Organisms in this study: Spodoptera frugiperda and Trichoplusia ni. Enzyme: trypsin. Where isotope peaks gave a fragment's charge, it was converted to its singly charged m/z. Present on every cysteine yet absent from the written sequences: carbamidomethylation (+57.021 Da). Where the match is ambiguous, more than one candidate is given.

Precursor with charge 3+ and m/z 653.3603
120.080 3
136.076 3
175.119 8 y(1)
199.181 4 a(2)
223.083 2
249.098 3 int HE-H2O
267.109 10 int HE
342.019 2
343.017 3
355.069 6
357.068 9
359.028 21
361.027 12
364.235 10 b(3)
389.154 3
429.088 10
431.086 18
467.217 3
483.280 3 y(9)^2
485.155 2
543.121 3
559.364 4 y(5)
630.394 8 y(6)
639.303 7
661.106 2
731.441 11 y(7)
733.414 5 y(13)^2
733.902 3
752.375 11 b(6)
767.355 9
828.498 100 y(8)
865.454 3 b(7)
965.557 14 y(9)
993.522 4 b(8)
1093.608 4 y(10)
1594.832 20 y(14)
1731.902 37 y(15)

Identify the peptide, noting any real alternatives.
LLHEMQIQHPTASLIAR - 0.99

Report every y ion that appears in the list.
y1, y5, y6, y7, y8, y9, y10, y13, y14 and y15.

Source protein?
SFRICE_000619 (LOC118274639, A0A2H1V2E8, Spodoptera frugiperda), residues 63 to 79; it is shared, with other genes numbering 1.

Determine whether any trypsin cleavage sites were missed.
No missed sites.